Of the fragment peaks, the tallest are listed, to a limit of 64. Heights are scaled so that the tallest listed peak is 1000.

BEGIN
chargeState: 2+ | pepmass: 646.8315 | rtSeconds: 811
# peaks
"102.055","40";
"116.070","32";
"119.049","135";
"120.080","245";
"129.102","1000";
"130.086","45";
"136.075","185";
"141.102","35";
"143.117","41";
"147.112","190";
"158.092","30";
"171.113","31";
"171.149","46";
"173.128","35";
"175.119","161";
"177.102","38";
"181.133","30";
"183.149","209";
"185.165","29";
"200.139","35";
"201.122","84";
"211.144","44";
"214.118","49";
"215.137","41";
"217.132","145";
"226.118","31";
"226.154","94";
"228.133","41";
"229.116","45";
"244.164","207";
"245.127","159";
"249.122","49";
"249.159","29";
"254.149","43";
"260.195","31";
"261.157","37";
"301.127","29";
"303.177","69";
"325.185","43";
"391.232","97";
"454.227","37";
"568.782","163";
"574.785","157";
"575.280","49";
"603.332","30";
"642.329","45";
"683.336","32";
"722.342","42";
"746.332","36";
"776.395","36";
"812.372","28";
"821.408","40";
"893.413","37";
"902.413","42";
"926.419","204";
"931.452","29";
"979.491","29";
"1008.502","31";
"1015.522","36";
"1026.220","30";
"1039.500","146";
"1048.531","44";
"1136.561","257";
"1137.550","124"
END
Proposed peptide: (cam)-VPLNEYEFPK (prob. 85%) / something unlisted (prob. 15%)
Precursor mass error: +2.8 ppm
Share of listed intensity explained: 67%
Bonds covered: 8 of 9
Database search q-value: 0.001
Protein match: Probable ATP-dependent RNA helicase ddx18 (ddx18, Q54S03)
Location: 486-495
Marked peaks:
immonium E 102.055
immonium F 120.080
a(1) 129.102
y(1)-NH3 130.086
immonium Y 136.075
y(1) 147.112
internal PL-CO 183.149
internal LN-CO 200.139
internal PL 211.144
internal FP-CO 217.132
a(2) 226.154
internal LN 228.133
y(2) 244.164
internal FP 245.127
b(2) 254.149
internal PLN 325.185
y(3) 391.232
internal PLNE 454.227
y(9)++ 568.782
y(5) 683.336
internal PLNEYE 746.332
y(6) 812.372
b(7) 902.413
y(7) 926.419
y(8) 1039.500
y(9) 1136.561

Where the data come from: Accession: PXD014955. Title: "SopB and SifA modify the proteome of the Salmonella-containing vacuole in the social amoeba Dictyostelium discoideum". Species in the dataset: Dictyostelium discoideum and Salmonella enterica subsp. enterica serovar Typhimurium str. 14028S. Digestion was done with trypsin. Spectra were recorded on Q Exactive using HCD fragmentation.